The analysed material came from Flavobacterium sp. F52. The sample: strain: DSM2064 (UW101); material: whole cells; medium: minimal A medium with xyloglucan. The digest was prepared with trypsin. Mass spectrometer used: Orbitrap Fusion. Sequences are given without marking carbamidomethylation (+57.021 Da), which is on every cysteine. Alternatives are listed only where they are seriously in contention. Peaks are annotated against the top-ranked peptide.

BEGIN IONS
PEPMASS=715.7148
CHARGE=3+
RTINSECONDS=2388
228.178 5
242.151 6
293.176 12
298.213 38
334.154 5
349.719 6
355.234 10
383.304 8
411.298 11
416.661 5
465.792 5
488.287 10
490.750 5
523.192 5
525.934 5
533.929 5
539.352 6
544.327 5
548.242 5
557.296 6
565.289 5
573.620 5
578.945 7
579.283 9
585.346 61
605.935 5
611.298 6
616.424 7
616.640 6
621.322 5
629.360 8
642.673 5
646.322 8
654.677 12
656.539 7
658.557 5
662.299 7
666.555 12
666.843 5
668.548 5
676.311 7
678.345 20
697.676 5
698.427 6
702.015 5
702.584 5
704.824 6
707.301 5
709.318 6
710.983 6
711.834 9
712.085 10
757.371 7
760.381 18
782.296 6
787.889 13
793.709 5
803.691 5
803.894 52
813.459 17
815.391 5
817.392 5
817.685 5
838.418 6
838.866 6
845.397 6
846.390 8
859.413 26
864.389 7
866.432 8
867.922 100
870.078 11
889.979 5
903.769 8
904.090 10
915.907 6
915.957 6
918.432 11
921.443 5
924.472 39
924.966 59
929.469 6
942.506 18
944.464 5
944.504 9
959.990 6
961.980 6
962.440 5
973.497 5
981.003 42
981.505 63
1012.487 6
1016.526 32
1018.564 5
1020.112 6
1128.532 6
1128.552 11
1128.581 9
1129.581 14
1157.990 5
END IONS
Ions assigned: 488.287 = y4, 585.346 = y5 +P, 293.176 = y5^2, 698.427 = y6 +I, 349.719 = y6^2, 813.459 = y7 +D, 942.506 = y8 +E, 1128.581 = y9 +W, 646.322 = y10^2 +Y, 760.381 = y12^2 +DL, 803.894 = y13^2 +S, 867.922 = y14^2 +Q, 924.472 = y15^2 +I, 981.003 = y16^2 +L, 1016.526 = y17^2 +A, 298.213 = b3 +IAL, 411.298 = b4 +I, 539.352 = b5 +Q, 859.413 = y14-17^2, 915.957 = y15-17^2, 242.151 = internal IQ, 355.234 = internal LIQ, 924.966 = y15^2 M+1, 981.505 = y16^2 M+1
ID: IALIQSDLYWEDIPANRK (0.99)
PTMs: none; Molecular formula: C98H153N25O29; Calculated mass: 2144.1266 Da; Intensity explained: 56%; Bond coverage: 13 of 17; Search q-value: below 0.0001; Order not fixed by the main ion series: D7-L8, A15-K18